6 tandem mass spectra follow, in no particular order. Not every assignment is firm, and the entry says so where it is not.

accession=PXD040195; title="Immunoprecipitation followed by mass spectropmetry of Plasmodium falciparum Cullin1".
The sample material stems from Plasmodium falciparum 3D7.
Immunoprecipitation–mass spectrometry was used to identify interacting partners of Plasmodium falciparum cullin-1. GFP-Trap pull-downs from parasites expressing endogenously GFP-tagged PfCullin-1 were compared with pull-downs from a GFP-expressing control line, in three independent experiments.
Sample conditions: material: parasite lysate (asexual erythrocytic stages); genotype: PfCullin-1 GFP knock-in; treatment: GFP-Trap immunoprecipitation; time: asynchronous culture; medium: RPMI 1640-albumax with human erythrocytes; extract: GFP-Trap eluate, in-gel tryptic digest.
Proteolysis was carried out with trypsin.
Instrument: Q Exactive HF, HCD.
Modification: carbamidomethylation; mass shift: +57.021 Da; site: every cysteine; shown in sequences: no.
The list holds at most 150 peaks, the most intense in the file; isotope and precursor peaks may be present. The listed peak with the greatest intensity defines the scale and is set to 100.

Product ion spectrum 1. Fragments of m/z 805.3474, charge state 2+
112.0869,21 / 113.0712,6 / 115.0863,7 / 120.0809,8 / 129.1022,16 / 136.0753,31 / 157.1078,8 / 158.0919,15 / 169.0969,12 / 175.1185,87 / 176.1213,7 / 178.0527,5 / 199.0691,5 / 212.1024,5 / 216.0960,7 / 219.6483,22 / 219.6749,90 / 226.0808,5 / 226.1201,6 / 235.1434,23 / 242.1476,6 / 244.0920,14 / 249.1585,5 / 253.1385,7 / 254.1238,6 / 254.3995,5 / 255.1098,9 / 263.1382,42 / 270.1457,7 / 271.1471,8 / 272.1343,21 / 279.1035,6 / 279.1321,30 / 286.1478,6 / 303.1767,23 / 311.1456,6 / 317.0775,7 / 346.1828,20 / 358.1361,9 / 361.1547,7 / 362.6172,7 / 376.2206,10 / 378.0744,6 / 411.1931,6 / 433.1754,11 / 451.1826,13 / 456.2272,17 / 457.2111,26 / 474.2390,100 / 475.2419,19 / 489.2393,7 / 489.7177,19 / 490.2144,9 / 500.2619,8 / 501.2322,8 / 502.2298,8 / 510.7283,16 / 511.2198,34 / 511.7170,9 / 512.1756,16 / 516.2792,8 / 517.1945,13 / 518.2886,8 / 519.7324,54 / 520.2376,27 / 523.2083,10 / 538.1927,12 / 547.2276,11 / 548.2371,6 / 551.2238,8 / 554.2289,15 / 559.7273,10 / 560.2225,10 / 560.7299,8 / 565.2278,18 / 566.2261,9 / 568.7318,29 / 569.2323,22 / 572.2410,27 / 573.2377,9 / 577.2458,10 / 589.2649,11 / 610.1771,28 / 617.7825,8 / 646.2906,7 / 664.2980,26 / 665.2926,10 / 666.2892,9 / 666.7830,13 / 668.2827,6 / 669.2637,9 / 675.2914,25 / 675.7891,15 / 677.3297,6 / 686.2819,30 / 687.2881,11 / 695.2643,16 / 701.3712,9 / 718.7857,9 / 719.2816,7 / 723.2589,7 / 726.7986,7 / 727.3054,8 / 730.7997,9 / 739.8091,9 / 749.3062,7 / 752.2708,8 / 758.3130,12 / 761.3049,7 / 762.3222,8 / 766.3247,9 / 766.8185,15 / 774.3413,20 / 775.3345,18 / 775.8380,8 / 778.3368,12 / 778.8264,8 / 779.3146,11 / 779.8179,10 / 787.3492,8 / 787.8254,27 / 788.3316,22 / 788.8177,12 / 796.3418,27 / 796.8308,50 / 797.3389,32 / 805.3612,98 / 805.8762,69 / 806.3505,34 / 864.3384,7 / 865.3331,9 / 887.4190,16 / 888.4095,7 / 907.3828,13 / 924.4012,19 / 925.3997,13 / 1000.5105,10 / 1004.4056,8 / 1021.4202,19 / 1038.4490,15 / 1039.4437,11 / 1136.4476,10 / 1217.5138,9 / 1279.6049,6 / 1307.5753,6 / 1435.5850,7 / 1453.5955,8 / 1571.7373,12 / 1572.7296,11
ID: NENVDIIANDQGNR and a calcium ion in place of two protons (+37.947 Da), position not fixed by the fragments
Probability: 90%
Assigned peaks: 175.12 = y1 +R, 346.18 = y3 +GN, 474.24 = y4 +Q, 589.26 = y5 +D, 774.34 = y7 +AN, 887.42 = y8 +I, 1000.51 = y9 +I, 577.25 = y10++ +D(+37.95), 244.09 = b2 +NE, 358.14 = b3 +N, 610.18 = b5 +VD(+37.95), 723.26 = b6 +I, 907.38 = b8 +IA, 1021.42 = b9 +N, 1136.45 = b10 +D, 1435.59 = b13 +QGN, 157.11 = y1-H2O, 158.09 = y1-NH3, 272.13 = y2-NH3, 456.23 = y4-H2O, 572.24 = y5-NH3, 686.28 = y6-NH3, 568.73 = y10-NH3++, 617.78 = y11-H2O++, 675.29 = y12-NH3++, 739.81 = y13-NH3++, 226.08 = b2-H2O, 1004.41 = b9-NH3, 216.10 = a2, 695.26 = a6, 796.34 = precursor-H2O++, 796.83 = precursor-NH3++, 451.18 = D(+37.95)IIA internal, 112.09 = imm(R-NH3), 176.12 = y1 isotope, 475.24 = y4 isotope, 569.23 = y10-NH3++ isotope, 675.79 = y12-NH3++ isotope, 687.29 = y6-NH3 isotope, 797.34 = precursor-NH3++ isotope

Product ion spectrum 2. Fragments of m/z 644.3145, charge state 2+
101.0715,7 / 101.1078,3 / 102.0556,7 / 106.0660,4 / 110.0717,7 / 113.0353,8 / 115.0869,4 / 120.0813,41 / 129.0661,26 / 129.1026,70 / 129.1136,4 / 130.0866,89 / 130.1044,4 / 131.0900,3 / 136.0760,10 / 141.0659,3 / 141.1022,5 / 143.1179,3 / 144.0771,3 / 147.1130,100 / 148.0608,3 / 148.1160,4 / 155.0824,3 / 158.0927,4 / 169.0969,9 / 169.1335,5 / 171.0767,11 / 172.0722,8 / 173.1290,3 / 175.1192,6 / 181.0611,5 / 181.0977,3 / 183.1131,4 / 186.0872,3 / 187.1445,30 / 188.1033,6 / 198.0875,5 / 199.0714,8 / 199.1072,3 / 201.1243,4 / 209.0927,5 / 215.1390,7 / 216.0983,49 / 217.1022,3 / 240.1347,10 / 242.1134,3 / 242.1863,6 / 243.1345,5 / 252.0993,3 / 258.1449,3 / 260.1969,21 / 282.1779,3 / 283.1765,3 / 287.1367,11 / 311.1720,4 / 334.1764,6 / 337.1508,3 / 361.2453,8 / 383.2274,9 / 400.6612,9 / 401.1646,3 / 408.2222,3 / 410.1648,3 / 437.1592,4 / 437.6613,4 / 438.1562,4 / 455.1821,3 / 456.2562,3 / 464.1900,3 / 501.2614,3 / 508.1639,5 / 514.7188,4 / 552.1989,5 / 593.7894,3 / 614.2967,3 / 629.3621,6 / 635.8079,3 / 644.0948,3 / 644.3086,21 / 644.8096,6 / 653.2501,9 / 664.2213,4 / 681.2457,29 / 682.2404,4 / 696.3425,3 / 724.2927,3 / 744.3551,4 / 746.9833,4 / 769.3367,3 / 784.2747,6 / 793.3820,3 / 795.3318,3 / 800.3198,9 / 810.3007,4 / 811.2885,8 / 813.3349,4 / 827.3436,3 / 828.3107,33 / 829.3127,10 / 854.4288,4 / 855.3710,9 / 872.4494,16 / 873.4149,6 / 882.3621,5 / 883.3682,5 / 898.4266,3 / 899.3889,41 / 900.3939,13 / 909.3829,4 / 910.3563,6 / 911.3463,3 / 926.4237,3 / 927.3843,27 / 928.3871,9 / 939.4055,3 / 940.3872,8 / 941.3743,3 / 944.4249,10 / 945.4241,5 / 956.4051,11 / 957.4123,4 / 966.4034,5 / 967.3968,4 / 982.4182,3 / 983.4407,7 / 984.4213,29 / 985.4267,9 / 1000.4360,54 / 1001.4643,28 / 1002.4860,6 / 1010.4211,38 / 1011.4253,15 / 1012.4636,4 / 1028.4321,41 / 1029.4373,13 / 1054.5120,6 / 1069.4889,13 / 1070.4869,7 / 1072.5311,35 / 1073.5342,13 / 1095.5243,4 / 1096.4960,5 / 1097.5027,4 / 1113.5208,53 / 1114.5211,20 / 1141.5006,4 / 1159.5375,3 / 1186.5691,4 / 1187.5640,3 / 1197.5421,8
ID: TNAENEFVTIK with a sodium ion in place of a proton (+21.982 Da); the site is not settled
Probability: 90%
Assigned peaks: 147.11 = y1 +K, 260.20 = y2 +I, 361.25 = y3 +T, 1072.53 = y9, 1186.57 = y10 +N, 593.79 = y10++, 216.10 = b2 +TN, 287.14 = b3 +A, 438.16 = b4 +E(+21.98), 552.20 = b5 +N, 681.25 = b6 +E, 828.31 = b7 +F, 927.38 = b8 +V, 1028.43 = b9 +T, 129.10 = y1-H2O, 130.09 = y1-NH3, 242.19 = y2-H2O, 1054.51 = y9-H2O, 198.09 = b2-H2O, 199.07 = b2-NH3, 664.22 = b6-NH3, 810.30 = b7-H2O, 811.29 = b7-NH3, 910.36 = b8-NH3, 1010.42 = b9-H2O, 188.10 = a2, 410.16 = a4, 653.25 = a6, 800.32 = a7, 899.39 = a8, 1000.44 = a9, 158.09 = NA-CO internal, 173.13 = VT-CO internal, 183.11 = VT-H2O internal, 186.09 = NA internal, 187.14 = TI-CO internal, 201.12 = VT internal, 215.14 = TI internal, 101.11 = imm(K), 102.06 = imm(E), 120.08 = imm(F), 130.10 = y1-H2O isotope, 131.09 = y1-NH3 isotope, 148.12 = y1 isotope, 217.10 = b2 isotope, 829.31 = b7 isotope, 900.39 = a8 isotope, 928.39 = b8 isotope, 1011.43 = b9-H2O isotope, 1029.44 = b9 isotope, 1073.53 = y9 isotope, 1187.56 = y10 isotope

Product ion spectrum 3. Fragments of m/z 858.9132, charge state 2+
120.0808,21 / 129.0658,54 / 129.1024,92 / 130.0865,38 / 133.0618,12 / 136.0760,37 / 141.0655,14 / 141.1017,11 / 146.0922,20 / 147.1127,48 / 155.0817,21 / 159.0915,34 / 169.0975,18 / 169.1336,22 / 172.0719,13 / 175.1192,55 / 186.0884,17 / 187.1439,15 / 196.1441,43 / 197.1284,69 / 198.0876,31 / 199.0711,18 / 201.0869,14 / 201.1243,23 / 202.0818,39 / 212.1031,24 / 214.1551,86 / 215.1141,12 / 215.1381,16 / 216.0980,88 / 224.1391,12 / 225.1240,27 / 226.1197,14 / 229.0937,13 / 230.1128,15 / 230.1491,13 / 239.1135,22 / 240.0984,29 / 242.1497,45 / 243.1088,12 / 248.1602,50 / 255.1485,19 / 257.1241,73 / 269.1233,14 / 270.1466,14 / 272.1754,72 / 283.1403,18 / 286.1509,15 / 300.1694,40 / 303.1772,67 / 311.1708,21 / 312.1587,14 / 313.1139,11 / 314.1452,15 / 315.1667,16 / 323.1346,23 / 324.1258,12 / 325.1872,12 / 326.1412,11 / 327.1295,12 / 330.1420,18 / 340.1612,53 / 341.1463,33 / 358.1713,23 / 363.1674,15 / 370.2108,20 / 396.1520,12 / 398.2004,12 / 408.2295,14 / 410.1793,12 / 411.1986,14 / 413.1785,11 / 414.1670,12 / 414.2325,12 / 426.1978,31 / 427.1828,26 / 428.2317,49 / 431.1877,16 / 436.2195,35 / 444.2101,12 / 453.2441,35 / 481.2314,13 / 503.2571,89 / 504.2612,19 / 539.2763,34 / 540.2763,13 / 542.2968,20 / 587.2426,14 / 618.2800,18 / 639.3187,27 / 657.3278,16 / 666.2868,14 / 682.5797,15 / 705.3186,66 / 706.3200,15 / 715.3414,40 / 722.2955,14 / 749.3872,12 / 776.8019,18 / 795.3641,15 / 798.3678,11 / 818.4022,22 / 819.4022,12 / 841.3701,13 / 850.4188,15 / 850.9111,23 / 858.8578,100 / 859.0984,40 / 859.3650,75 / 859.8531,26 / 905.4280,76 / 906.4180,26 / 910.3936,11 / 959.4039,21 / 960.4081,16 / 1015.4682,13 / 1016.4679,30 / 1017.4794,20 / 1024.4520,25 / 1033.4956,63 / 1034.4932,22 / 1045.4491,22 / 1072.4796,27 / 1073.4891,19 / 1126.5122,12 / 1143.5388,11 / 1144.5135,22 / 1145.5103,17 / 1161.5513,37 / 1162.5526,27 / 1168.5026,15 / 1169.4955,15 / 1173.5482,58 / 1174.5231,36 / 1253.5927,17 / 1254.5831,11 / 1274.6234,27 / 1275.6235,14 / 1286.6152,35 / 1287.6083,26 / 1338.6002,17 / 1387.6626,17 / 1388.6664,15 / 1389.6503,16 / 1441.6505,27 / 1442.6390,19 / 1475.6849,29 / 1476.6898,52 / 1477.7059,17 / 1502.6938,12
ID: TNNTLTIEDSGIGMTK plus a sodium ion in place of a proton (+21.982 Da), site not determined
Probability: 90%
Assigned peaks: 147.11 = y1 +K, 248.16 = y2 +T, 436.22 = y4 +GM, 959.40 = y9, 1072.48 = y10 +I, 1173.55 = y11 +T, 1286.62 = y12 +L, 1387.66 = y13 +T, 216.10 = b2 +TN, 330.14 = b3 +N, 431.19 = b4 +T, 1024.45 = b9, 1168.50 = b11 +SG, 1338.60 = b13 +IG, 129.10 = y1-H2O, 130.09 = y1-NH3, 230.15 = y2-H2O, 198.09 = b2-H2O, 199.07 = b2-NH3, 313.11 = b3-NH3, 413.18 = b4-H2O, 414.17 = b4-NH3, 960.41 = y9 isotope, 1073.49 = y10 isotope, 1287.61 = y12 isotope, 1388.67 = y13 isotope

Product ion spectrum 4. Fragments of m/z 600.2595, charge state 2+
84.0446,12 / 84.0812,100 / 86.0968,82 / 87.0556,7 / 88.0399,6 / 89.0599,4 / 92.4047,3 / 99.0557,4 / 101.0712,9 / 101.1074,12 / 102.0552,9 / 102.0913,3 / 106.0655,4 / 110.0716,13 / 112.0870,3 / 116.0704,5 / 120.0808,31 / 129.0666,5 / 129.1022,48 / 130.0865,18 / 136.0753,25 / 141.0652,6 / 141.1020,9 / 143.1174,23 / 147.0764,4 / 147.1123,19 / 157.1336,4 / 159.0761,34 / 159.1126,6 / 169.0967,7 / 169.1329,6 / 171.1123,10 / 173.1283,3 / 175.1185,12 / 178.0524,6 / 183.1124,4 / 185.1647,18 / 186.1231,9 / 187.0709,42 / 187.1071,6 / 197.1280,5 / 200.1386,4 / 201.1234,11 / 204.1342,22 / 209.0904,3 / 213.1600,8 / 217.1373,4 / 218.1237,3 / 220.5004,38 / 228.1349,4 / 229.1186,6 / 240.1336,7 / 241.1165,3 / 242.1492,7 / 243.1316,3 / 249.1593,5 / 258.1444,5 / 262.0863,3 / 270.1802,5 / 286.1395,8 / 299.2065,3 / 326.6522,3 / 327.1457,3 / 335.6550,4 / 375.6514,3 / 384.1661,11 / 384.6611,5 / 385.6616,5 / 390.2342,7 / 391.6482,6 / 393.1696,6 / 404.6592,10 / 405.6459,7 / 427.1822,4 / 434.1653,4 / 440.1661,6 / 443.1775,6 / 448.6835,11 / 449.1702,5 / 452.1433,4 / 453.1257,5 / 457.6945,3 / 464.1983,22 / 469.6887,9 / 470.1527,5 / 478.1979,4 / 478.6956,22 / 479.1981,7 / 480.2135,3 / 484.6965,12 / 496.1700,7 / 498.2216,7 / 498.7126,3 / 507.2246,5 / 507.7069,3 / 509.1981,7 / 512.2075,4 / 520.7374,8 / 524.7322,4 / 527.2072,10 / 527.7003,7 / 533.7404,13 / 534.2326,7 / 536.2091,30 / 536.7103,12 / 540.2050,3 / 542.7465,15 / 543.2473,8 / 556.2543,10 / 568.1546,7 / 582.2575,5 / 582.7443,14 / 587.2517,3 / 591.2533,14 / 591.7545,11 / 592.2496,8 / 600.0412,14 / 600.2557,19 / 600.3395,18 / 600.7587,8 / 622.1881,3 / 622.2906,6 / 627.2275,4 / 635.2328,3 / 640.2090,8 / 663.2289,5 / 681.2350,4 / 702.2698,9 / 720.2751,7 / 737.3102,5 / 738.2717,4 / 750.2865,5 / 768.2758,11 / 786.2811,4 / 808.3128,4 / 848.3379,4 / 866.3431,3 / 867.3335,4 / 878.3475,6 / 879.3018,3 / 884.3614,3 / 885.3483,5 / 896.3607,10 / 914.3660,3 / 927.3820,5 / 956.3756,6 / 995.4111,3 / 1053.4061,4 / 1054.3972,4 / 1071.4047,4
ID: DAVEDLESVGK with a calcium ion in place of two protons (+37.947 Da); the site is not settled
Probability: 90%
Assigned peaks: 147.11 = y1 +K, 204.13 = y2 +G, 390.23 = y4 +SV, 914.37 = y8, 457.69 = y8++, 507.22 = y9++ +V, 542.75 = y10++ +A, 187.07 = b2 +DA, 286.14 = b3 +V, 453.13 = b4 +E(+37.95), 568.15 = b5 +D, 681.24 = b6 +L, 1053.41 = b10, 129.10 = y1-H2O, 130.09 = y1-NH3, 186.12 = y2-H2O, 187.11 = y2-NH3, 896.36 = y8-H2O, 448.68 = y8-H2O++, 498.22 = y9-H2O++, 498.71 = y9-NH3++, 533.74 = y10-H2O++, 534.23 = y10-NH3++, 663.23 = b6-H2O, 879.30 = b8-H2O, 88.04 = a1, 159.08 = a2, 258.14 = a3, 591.25 = precursor-H2O++, 600.26 = precursor++, 84.04 = imm(E-H2O), 84.08 = imm(K-NH3), 86.10 = imm(L/I), 101.11 = imm(K), 102.06 = imm(E), 543.25 = y10++ isotope, 591.75 = precursor-H2O++ isotope, 600.76 = precursor++ isotope

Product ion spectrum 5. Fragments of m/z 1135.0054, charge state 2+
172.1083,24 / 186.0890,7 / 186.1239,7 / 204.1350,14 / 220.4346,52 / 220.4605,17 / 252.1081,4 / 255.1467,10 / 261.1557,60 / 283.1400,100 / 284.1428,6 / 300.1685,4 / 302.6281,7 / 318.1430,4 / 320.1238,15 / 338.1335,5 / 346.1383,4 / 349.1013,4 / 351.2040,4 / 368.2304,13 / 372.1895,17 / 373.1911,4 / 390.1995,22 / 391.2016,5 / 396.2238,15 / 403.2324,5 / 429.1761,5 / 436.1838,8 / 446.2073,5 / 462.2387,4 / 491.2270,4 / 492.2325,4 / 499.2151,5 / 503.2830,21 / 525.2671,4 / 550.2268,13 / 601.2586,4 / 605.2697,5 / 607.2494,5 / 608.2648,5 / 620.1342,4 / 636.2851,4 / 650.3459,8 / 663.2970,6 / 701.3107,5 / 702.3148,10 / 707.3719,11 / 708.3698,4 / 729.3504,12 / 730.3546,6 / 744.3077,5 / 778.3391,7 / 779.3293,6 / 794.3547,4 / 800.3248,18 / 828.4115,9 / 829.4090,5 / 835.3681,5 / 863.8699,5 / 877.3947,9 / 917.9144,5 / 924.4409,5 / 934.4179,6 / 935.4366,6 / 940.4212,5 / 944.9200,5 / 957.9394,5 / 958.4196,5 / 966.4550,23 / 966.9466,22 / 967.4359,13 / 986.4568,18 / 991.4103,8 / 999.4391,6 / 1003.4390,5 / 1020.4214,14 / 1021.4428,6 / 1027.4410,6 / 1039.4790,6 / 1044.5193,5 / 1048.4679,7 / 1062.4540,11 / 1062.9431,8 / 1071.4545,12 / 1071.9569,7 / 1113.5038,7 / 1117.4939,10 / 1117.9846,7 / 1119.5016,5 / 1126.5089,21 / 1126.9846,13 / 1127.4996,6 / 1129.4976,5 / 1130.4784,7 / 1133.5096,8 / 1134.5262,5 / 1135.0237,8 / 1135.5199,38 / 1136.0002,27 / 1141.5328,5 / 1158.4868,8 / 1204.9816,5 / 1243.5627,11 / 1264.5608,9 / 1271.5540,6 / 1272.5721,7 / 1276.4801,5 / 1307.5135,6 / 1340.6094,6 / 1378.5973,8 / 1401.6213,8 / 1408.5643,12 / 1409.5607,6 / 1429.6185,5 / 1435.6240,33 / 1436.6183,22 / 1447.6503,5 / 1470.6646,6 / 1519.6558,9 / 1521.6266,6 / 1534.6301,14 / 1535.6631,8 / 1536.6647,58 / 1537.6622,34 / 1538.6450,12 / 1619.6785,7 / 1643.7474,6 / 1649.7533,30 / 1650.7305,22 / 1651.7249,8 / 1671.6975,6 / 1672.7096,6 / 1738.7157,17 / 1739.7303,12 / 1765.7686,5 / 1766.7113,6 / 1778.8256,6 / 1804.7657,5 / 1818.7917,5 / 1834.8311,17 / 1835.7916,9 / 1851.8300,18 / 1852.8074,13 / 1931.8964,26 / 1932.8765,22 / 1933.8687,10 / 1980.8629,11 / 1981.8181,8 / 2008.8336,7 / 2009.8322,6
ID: unidentified

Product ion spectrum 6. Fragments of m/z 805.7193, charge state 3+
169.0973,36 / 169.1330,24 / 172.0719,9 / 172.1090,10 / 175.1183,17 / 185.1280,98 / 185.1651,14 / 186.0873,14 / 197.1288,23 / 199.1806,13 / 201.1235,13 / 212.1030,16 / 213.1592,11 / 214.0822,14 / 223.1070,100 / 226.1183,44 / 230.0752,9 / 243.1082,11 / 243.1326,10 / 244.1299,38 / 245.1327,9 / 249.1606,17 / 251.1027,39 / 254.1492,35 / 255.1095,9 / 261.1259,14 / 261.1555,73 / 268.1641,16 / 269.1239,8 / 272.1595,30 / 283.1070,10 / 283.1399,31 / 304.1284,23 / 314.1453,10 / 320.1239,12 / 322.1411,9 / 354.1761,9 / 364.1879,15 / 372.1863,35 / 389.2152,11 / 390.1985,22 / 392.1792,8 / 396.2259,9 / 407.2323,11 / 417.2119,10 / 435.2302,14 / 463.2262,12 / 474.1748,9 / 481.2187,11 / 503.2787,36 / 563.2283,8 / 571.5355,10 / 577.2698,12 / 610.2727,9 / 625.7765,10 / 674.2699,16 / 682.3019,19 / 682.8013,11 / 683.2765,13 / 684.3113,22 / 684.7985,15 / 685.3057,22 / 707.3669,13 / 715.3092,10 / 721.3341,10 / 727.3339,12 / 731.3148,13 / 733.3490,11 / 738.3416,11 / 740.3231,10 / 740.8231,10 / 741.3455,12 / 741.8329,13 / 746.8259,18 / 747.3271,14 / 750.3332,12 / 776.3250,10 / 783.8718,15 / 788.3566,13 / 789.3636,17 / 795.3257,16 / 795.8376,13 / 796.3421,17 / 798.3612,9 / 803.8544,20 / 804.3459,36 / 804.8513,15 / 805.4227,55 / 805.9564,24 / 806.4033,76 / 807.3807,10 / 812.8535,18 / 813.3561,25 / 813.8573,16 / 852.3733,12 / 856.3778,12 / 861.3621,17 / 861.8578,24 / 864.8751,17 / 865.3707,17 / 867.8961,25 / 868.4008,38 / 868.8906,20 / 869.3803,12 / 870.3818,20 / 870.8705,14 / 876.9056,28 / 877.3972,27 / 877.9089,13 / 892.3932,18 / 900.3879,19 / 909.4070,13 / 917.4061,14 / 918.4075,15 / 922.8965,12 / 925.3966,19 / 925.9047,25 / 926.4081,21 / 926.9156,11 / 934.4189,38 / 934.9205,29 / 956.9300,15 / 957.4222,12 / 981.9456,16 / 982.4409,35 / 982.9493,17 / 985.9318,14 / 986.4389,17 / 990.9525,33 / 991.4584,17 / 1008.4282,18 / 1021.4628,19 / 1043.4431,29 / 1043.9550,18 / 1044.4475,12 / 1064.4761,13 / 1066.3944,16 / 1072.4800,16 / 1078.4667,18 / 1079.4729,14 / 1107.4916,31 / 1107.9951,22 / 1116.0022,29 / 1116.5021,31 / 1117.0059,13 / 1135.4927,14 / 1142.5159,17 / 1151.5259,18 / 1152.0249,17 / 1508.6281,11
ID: LASYLDKVQALEEANNDLENK + a potassium ion in place of a proton (+37.956 Da) (site open)
Probability: 90%
Assigned peaks: 261.16 = y2 +NK, 390.20 = y3 +E, 503.28 = y4 +L, 812.85 = y14++, 876.91 = y15++ +K, 934.42 = y16++ +D, 990.95 = y17++ +L, 1072.48 = y18++ +Y, 1116.00 = y19++ +S, 1151.53 = y20++ +A, 185.13 = b2 +LA, 272.16 = b3 +S, 435.23 = b4 +Y, 956.93 = b17++, 244.13 = y2-NH3, 372.19 = y3-H2O, 715.31 = y6-NH3, 900.39 = y8-NH3, 1508.63 = y13-NH3, 803.85 = y14-H2O++, 867.90 = y15-H2O++, 868.40 = y15-NH3++, 925.40 = y16-H2O++, 925.90 = y16-NH3++, 981.95 = y17-H2O++, 982.44 = y17-NH3++, 1107.49 = y19-NH3++, 1142.52 = y20-H2O++, 254.15 = b3-H2O, 417.21 = b4-H2O, 741.35 = b13-NH3++, 392.18 = YLD internal, 245.13 = y2-NH3 isotope, 813.36 = y14++ isotope, 813.86 = y14++ 2nd isotope, 926.41 = y16-NH3++ isotope, 926.92 = y16-NH3++ 2nd isotope, 934.92 = y16++ isotope, 982.95 = y17-NH3++ isotope, 991.46 = y17++ isotope, 1108.00 = y19-NH3++ isotope, 1116.50 = y19++ isotope, 1117.01 = y19++ 2nd isotope, 1152.02 = y20++ isotope